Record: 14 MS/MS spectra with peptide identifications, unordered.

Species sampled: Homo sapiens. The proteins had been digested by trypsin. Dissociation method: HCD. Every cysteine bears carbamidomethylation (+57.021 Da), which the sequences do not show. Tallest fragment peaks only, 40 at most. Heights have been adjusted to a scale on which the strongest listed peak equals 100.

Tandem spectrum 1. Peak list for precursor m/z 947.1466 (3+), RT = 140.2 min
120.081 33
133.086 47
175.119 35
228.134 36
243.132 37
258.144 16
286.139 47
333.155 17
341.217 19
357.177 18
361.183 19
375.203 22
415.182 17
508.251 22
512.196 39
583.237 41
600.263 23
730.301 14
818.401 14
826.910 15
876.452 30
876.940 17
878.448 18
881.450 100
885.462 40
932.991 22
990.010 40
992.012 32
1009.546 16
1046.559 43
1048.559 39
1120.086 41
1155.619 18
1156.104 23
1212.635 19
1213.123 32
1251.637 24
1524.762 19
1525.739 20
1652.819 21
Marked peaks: 881.450 = y7, 286.139 = b3, 1046.559 = y17++, 583.237 = b6-NH3, 1120.086 = y18++, 990.010 = y16++, 512.196 = b5-NH3, 243.132 = internal LE, 228.134 = internal LN, 175.119 = y1, 120.081 = imm. F, 876.452 = y14++, 1251.637 = y10, 600.263 = b6, 375.203 = internal FLN, 508.251 = y4, 932.991 = y15++, 1652.819 = y13, 341.217 = internal LNL, 361.183 = y3, 1524.762 = y12, 1212.635 = y20++, 357.177 = internal LEN, 415.182 = b4, 333.155 = internal NAF, 1009.546 = y8, 258.144 = a3, 826.910 = y13++, 818.401 = y13-NH3++, 730.301 = b7-NH3
Best match: GDLENAFLNLVQCIQNKPLYFADR with an M+1 precursor
Confidence in the match: high, 90%
Calculated mass: 2837.4170 Da; Residues whose order the peaks leave open: G1-L3, N5-A6, C13-I14, Q15-N16, P18-Y20, A22-D23

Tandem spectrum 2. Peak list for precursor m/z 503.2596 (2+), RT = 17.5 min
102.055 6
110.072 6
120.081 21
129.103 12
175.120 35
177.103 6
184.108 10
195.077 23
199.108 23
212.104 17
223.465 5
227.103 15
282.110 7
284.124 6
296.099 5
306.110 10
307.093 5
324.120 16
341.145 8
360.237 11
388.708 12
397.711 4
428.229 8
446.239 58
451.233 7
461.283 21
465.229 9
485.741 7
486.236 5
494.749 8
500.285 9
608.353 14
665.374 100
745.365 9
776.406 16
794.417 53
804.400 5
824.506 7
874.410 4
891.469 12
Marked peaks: 665.374 = y6, 446.239 = y8++, 794.417 = y7, 175.120 = y1, 199.108 = internal PE-CO, 195.077 = b2-NH3, 120.081 = imm. F, 461.283 = y4, 212.104 = b2, 324.120 = b3-NH3, 776.406 = y7-H2O, 227.103 = internal PE, 608.353 = y5, 891.469 = y8, 388.708 = y7-H2O++, 360.237 = y3, 184.108 = a2, 341.145 = b3, 494.749 = parent-NH3++, 284.124 = internal PEG, 102.055 = imm. E, 397.711 = y7++
Best match: NPEGFTGKR
Confidence in the match: very high, 99%
Calculated mass: 1004.5039 Da; Residues whose order the peaks leave open: G7-K8

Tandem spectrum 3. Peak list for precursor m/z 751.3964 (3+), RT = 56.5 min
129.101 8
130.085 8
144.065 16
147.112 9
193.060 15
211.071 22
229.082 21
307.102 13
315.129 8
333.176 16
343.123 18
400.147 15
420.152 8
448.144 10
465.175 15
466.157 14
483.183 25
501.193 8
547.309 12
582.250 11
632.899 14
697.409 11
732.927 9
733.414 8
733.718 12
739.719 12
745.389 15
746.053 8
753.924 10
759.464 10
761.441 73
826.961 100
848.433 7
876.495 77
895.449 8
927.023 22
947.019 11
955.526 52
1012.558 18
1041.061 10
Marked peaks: 826.961 = y15++, 876.495 = y16++, 761.441 = y14++, 955.526 = y18++, 483.183 = b5-H2O, 927.023 = y17++, 211.071 = b2-H2O, 229.082 = b2, 343.123 = b3, 1012.558 = y19++, 144.065 = a1, 333.176 = y3, 745.389 = parent-H2O+++, 400.147 = b4, 632.899 = y11++, 547.309 = y5, 947.019 = y18-NH3++, 582.250 = b6-H2O, 697.409 = y12++, 1041.061 = y20++, 759.464 = y7, 147.112 = y1, 732.927 = y13++, 501.193 = b5, 130.085 = y1-NH3, 129.101 = y1-H2O, 315.129 = a3, 895.449 = b17-NH3++
Best match: [Acetyl]-EGNGTVMGAEIRHVLVTLGEK
Confidence in the match: very high, 99%
Calculated mass: 2251.1631 Da; Residues whose order the peaks leave open: I11-V14, L15-V16, T17-L18, G19-E20

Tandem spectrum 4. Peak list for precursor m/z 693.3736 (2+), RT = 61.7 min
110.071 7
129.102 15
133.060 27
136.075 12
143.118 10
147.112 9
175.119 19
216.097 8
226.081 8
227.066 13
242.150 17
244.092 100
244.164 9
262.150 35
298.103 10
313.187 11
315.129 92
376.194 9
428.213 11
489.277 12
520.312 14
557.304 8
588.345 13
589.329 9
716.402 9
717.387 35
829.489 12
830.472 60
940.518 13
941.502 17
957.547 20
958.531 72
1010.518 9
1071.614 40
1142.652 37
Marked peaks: 244.092 = b2, 315.129 = b3, 958.531 = y8, 830.472 = y7, 1071.614 = y9, 1142.652 = y10, 262.150 = y2, 717.387 = y6, 175.119 = y1, 941.502 = y8-NH3, 242.150 = internal LQ, 940.518 = y8-H2O, 227.066 = b2-NH3, 588.345 = y5, 489.277 = y4, 428.213 = b4, 313.187 = internal QAL, 298.103 = b3-NH3, 376.194 = y3, 216.097 = a2, 226.081 = b2-H2O
Best match: DQALQLQ[Deamidated]VLNSR
Confidence in the match: very high, 98%
Calculated mass: 1384.7310 Da; Residues whose order the peaks leave open: D1-Q2

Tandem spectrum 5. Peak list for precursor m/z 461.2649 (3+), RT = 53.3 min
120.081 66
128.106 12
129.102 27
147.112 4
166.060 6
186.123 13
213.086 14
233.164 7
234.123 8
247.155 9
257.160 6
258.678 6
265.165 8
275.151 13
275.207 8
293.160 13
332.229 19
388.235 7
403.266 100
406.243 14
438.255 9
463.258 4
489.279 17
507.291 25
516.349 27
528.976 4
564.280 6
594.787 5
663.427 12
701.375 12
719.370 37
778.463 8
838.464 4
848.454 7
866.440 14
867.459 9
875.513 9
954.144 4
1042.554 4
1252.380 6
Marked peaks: 403.266 = y4, 120.081 = imm. F, 719.370 = b6, 129.102 = y1-H2O, 516.349 = y5, 507.291 = b4, 332.229 = y3, 489.279 = b4-H2O, 866.440 = b7, 406.243 = b3, 213.086 = internal PD, 186.123 = internal GK, 293.160 = b2, 275.151 = b2-H2O, 128.106 = a1, 438.255 = y8++, 275.207 = y2, 265.165 = a2, 388.235 = b3-H2O, 257.160 = internal AGK, 258.678 = y5++, 147.112 = y1
Best match: [Acetyl]-IHLTPDFIAGKK
Confidence in the match: very high, 99%
Calculated mass: 1380.7765 Da; Residues whose order the peaks leave open: I1-H2, P5-D6

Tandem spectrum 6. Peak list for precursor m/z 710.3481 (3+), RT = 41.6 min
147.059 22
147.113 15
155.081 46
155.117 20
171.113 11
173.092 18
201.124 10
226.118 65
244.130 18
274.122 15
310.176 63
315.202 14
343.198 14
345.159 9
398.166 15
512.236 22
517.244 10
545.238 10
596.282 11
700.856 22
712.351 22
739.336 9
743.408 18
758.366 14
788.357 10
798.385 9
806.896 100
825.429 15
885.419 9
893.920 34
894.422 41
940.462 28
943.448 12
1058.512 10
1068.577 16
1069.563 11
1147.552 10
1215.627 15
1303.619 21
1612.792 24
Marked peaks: 806.896 = y14++, 310.176 = y2, 155.081 = internal TA-H2O, 940.462 = y8, 1612.792 = y14, 712.351 = y6, 700.856 = y12++, 512.236 = y4, 173.092 = internal TA, 244.130 = internal KD, 1215.627 = y10, 825.429 = y7, 398.166 = internal PDGQ, 147.113 = y1, 758.366 = y13++, 171.113 = internal AV, 596.282 = b6-H2O, 201.124 = internal IS, 517.244 = b5, 545.238 = internal PDGQF, 798.385 = y14-NH3++
Best match: [Carbamyl]-ATAVMPDGQFKDISLSDYK
Confidence in the match: very high, 99%
Calculated mass: 2128.0147 Da; Residues whose order the peaks leave open: A1-M5, G8-Q9, F10-K11, S14-L15, S16-D17

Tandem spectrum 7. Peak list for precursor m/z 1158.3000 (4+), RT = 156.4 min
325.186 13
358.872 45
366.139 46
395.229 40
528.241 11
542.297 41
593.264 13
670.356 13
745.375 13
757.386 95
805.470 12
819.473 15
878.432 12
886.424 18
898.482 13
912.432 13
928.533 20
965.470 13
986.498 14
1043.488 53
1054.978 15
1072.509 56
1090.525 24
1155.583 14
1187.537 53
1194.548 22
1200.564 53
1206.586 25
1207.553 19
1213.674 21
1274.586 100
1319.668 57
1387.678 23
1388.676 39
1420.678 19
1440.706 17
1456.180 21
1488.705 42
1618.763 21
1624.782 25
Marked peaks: 1274.586 = y10, 757.386 = y6, 1319.668 = b12, 1072.509 = y8, 1200.564 = b21++, 1187.537 = y9, 1488.705 = y12, 542.297 = y4, 395.229 = y3, 1206.586 = b11, 1090.525 = b19-H2O++, 1207.553 = y21-H2O++, 886.424 = y7, 670.356 = y5, 745.375 = b7-H2O, 325.186 = b4-H2O, 528.241 = y8-NH3++
Best match: GLATFCLDKEALKDEYDDLSDLTAAQQETLSDWESQFTFK with an M+1 precursor
Confidence in the match: high, 85%
Lower-ranked matches: anything else (very low, 15%)
Calculated mass: 4628.1429 Da; Residues whose order the peaks leave open: G1-A11, K13-D21, L22-E28, T29-L30, T38-K40

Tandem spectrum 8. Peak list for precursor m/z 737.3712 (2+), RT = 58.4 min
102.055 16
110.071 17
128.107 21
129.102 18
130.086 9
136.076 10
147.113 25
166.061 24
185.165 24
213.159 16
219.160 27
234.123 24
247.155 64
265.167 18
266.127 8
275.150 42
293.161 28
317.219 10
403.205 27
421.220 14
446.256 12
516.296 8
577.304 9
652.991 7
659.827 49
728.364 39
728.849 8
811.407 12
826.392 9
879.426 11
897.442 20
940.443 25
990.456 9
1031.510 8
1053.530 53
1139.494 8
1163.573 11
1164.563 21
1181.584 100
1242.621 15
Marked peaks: 1181.584 = y10, 1053.530 = y9, 659.827 = y11++, 275.150 = b2-H2O, 728.364 = parent-H2O++, 293.161 = b2, 403.205 = b3-H2O, 940.443 = y8, 147.113 = y1, 128.107 = a1, 1164.563 = y10-NH3, 897.442 = b7, 129.102 = y1-H2O, 265.167 = a2, 110.071 = imm. H, 102.055 = imm. E, 421.220 = b3, 446.256 = y4, 811.407 = y7, 1163.573 = y10-H2O, 879.426 = b7-H2O, 136.076 = imm. Y, 317.219 = y3, 130.086 = y1-NH3, 577.304 = y5, 728.849 = parent-NH3++, 266.127 = internal HQ, 516.296 = b4-H2O
Best match: [Acetyl]-IHQIEYAMEAVK
Confidence in the match: very high, 99%
Calculated mass: 1472.7334 Da; Residues whose order the peaks leave open: Y6-A7, A10-V11

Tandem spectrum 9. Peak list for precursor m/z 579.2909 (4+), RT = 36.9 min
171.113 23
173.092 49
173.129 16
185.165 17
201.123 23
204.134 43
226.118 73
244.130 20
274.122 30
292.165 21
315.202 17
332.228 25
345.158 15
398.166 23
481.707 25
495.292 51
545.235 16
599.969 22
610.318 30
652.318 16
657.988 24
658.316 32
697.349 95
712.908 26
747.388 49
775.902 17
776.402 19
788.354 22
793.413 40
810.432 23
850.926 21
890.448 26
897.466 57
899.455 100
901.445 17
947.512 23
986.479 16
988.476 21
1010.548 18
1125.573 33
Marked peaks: 899.455 = y16++, 697.349 = y6, 897.466 = y8, 495.292 = y4, 173.092 = internal TA, 204.134 = y2, 793.413 = y14++, 1125.573 = y10, 610.318 = y5, 890.448 = y16-H2O++, 332.228 = y3, 810.432 = y7, 201.123 = internal IS, 171.113 = internal AV, 398.166 = internal PDGQ, 599.969 = y16+++, 292.165 = internal YK, 850.926 = y15++, 244.130 = internal KD, 1010.548 = y9, 315.202 = y3-NH3, 173.129 = internal IS-CO, 545.235 = internal PDGQF
Best match: [Carbamyl]-ATAVMPDGQFKDISLSDYKGK
Confidence in the match: very high, 98%
Calculated mass: 2313.1311 Da; Residues whose order the peaks leave open: A1-M5, G8-K11, G20-K21

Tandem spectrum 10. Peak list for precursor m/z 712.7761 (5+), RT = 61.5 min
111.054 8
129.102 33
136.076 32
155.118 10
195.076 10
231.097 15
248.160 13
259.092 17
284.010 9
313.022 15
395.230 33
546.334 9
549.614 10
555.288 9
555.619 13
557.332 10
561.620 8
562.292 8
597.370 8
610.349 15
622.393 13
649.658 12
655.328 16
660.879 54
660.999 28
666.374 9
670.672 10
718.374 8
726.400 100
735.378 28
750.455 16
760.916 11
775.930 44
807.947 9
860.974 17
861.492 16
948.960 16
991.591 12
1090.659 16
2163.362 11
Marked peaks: 726.400 = y12++, 660.879 = y11++, 775.930 = y13++, 129.102 = y1-H2O, 395.230 = y3, 136.076 = imm. Y, 259.092 = b2, 860.974 = y15++, 1090.659 = y9, 750.455 = y6, 610.349 = y10++, 231.097 = a2, 622.393 = y5, 248.160 = y2, 991.591 = y8
Best match: EEIKDDNPHLKNLYEGLVMTEVQIQKVFTK with an M+1 precursor
Confidence in the match: high, 85%
Lower-ranked matches: anything else (very low, 15%)
Calculated mass: 3557.8440 Da; Residues whose order the peaks leave open: I3-E15, G16-L17, Q23-I24, K26-V27, T29-K30

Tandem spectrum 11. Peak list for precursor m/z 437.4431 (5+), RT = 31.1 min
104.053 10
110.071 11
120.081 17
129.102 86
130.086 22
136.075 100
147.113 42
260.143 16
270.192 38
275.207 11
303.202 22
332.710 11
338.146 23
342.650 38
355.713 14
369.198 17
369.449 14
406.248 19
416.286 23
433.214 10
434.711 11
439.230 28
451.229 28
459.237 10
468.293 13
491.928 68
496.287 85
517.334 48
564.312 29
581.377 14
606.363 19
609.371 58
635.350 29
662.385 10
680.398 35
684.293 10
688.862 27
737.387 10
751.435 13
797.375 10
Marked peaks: 129.102 = y1-H2O, 496.287 = b4, 491.928 = y13+++, 609.371 = b5, 147.113 = y1, 270.192 = b2, 688.862 = y12++, 130.086 = y1-NH3, 606.363 = y5, 406.248 = y3, 355.713 = b6++, 581.377 = a5, 468.293 = a4, 275.207 = y2, 737.387 = y13++, 684.293 = internal PAERDD, 104.053 = imm. M
Best match: RLPELTPAERDDLASIMKK
Confidence in the match: very high, 99%
Calculated mass: 2182.1780 Da; Residues whose order the peaks leave open: R1-L2, P3-E4, A8-A14, S15-I16

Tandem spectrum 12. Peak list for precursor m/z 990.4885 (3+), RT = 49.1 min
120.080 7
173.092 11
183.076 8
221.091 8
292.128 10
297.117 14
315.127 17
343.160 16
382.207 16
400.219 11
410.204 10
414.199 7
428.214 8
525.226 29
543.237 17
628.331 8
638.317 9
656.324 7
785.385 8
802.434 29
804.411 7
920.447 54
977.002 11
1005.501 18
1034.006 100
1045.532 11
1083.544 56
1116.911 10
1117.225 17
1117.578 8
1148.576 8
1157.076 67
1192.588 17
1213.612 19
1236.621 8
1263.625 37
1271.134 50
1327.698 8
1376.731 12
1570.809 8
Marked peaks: 1034.006 = y21++, 1157.076 = y23++, 1083.544 = y22++, 920.447 = y18++, 1271.134 = y25++, 1263.625 = y12, 802.434 = y8, 525.226 = b6-H2O, 1213.612 = y24++, 1005.501 = y20++, 315.127 = b4, 1192.588 = y11, 543.237 = b6, 343.160 = internal GGID, 297.117 = b4-H2O, 1376.731 = y13, 977.002 = y19++, 173.092 = a2, 1045.532 = y10, 400.219 = a5, 410.204 = b5-H2O, 638.317 = b7-H2O, 1327.698 = y26++, 1148.576 = y23-NH3++, 1570.809 = y15, 428.214 = b5, 628.331 = a7, 785.385 = b8-H2O, 183.076 = b2-H2O, 120.080 = imm. F, 656.324 = b7
Best match: EAGGIDLFVGGIGPDGHIAFNEPGSSLVSR with an M+1 precursor
Confidence in the match: high, 90%
Calculated mass: 2967.4726 Da; Residues whose order the peaks leave open: E1-G4, G13-D15, G16-H17, N21-E22, P23-R30

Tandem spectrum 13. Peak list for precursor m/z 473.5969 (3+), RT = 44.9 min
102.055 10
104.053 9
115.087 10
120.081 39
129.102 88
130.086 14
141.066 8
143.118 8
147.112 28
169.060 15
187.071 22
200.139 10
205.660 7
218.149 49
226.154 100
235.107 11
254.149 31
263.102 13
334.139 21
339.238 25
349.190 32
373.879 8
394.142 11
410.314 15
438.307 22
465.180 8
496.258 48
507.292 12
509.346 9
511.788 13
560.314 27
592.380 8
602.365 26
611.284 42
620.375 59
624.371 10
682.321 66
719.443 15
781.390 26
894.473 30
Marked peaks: 226.154 = internal PK, 129.102 = y1-H2O, 682.321 = y6, 620.375 = b6-H2O, 218.149 = y2, 496.258 = y4, 611.284 = y5, 120.081 = imm. F, 349.190 = y3, 254.149 = b5-H2O++, 894.473 = y8, 147.112 = y1, 560.314 = y10++, 781.390 = y7, 339.238 = internal IPK, 187.071 = b2, 438.307 = internal PKLV, 334.139 = internal ADF, 169.060 = b2-H2O, 719.443 = b7-H2O, 130.086 = y1-NH3, 511.788 = y9++, 263.102 = internal DF, 507.292 = b5-H2O, 235.107 = internal DF-CO, 394.142 = internal DFM, 102.055 = a1, 624.371 = internal PKLVAD, 200.139 = y2-H2O, 509.346 = internal PKLVA, 104.053 = imm. M, 465.180 = internal ADFM, 373.879 = y10+++
Best match: EGIPKLVADFMAK
Confidence in the match: very high, 99%
Calculated mass: 1417.7639 Da; Residues whose order the peaks leave open: E1-G2

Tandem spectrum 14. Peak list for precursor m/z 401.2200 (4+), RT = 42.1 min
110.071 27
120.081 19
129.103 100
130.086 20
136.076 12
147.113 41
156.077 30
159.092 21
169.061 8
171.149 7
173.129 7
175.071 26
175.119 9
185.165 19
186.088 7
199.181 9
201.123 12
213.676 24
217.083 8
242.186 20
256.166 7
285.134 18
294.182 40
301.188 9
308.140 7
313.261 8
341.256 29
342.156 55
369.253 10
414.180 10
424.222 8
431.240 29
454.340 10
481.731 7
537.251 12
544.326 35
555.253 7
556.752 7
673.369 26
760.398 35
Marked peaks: 129.103 = y1-H2O, 147.113 = y1, 294.182 = y2, 544.326 = y4, 760.398 = y6, 341.256 = b3, 431.240 = y3, 110.071 = imm. H, 673.369 = y5, 175.071 = internal SS, 242.186 = b2, 130.086 = y1-NH3, 120.081 = imm. F, 285.134 = internal HF, 537.251 = y9-H2O++, 454.340 = b4, 217.083 = internal SE, 313.261 = a3, 424.222 = y7++, 481.731 = y8++
Best match: LKVIGQ[Deamidated]DSSEIHFK
Confidence in the match: high, 95%
Calculated mass: 1600.8461 Da; Residues whose order the peaks leave open: L1-K2, G5-Q6